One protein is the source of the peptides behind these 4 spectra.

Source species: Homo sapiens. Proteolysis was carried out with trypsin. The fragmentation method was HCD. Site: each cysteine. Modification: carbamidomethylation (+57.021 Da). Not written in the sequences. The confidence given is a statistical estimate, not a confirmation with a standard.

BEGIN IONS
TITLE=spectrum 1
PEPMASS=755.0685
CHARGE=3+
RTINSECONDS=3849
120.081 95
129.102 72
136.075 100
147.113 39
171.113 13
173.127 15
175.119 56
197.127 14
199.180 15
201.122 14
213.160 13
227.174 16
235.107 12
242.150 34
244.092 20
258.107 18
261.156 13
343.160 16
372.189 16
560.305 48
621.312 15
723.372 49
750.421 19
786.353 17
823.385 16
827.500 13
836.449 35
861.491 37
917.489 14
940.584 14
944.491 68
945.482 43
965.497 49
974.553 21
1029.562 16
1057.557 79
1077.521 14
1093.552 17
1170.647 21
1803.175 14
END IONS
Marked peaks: 129.10 = y1-H2O, 136.08 = imm(Y), 147.11 = y1, 171.11 = internal GI, 197.13 = a2, 199.18 = internal LL-CO, 213.16 = internal IV, 227.17 = internal LL, 242.15 = internal LQ, 244.09 = internal EN, 258.11 = internal QE, 261.16 = y2, 372.19 = y3-H2O, 560.31 = y5, 723.37 = y6, 836.45 = y7, 944.49 = b8, 965.50 = y8, 1057.56 = b9, 1093.55 = y9, 1170.65 = b10
Suggested sequence: (pyro)-QIVDRVSYLLQEIYGIENK, secure, 99%

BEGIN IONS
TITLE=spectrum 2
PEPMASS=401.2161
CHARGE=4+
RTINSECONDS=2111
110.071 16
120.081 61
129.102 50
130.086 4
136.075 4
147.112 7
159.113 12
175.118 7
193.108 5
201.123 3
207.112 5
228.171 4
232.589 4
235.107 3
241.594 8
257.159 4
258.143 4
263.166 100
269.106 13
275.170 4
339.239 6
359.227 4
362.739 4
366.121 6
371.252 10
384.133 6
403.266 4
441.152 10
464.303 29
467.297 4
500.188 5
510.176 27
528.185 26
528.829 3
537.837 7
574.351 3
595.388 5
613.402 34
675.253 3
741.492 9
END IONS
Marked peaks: 110.07 = imm(H), 120.08 = imm(F), 129.10 = y1-H2O, 130.09 = y1-NH3, 147.11 = y1, 207.11 = internal SF-CO, 228.17 = internal VK, 235.11 = internal SF, 257.16 = y2-H2O, 258.14 = y2-NH3, 269.11 = b2, 275.17 = y2, 339.24 = internal KPL, 362.74 = y6-NH3++, 366.12 = b3-H2O, 371.25 = y6++, 384.13 = b3, 403.27 = y3, 441.15 = b4, 464.30 = y8++, 467.30 = internal PLKQ, 500.19 = a5, 510.18 = b5-H2O, 528.19 = b5, 528.83 = y9-H2O++, 537.84 = y9++, 613.40 = y5, 675.25 = b6, 741.49 = y6
Suggested sequence: HMDGSFSVKPLKQK, secure, 99%

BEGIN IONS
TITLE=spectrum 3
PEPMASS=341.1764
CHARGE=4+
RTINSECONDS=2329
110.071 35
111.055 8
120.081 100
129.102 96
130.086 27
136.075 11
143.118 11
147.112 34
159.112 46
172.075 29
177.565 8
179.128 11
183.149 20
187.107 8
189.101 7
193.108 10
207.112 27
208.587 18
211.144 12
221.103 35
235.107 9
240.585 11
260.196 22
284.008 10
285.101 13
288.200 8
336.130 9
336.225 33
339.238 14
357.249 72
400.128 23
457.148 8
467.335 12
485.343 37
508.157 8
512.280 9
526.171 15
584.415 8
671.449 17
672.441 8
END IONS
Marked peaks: 110.07 = imm(H), 120.08 = imm(F), 129.10 = y1-H2O, 130.09 = y1-NH3, 147.11 = y1, 159.11 = internal SV-CO, 179.13 = y3++, 183.15 = internal PL-CO, 187.11 = internal SV, 207.11 = internal SF-CO, 211.14 = internal PL, 221.10 = b2-CH4SO, 235.11 = internal SF, 260.20 = y2, 285.10 = b2, 336.13 = b3-CH4SO, 336.23 = y6++, 339.24 = y3-H2O, 357.25 = y3, 400.13 = b3, 457.15 = b4, 467.34 = y4-H2O, 485.34 = y4, 526.17 = b5-H2O, 584.42 = y5, 671.45 = y6
Suggested sequence: HM(ox)DGSFSVKPLK, secure, 99%

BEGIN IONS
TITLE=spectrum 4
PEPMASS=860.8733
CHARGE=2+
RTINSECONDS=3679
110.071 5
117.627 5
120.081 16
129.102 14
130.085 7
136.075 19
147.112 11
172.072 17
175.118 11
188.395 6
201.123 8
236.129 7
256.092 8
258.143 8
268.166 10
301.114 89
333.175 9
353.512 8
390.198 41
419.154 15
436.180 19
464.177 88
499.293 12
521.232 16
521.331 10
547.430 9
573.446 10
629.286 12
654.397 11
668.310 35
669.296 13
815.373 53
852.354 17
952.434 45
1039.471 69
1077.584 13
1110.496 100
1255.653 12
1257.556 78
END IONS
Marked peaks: 110.07 = imm(H), 120.08 = imm(F), 129.10 = y1-H2O, 130.09 = y1-NH3, 136.08 = imm(Y), 147.11 = y1, 172.07 = internal GN, 258.14 = y2-H2O, 301.11 = b3, 333.18 = y3, 390.20 = y4, 436.18 = a4, 464.18 = b4, 521.23 = y5, 629.29 = y11++, 668.31 = y6, 815.37 = y7, 852.35 = parent-NH3++, 952.43 = y8, 1039.47 = y9, 1110.50 = y10, 1257.56 = y11
Suggested sequence: (ac)-SGNYFASHFFMGGEK, secure, 99%

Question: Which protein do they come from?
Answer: E3 ubiquitin-protein ligase MGRN1 (MGRN1, O60291).

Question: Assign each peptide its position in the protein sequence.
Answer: SGNYFASHFFMGGEK (29-43), HMDGSFSVKPLK (227-238), HMDGSFSVKPLKQK (227-240), QIVDRVSYLLQEIYGIENK (241-259).

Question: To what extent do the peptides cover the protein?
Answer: The peptides include 48 of the 552 residues of the protein (9%).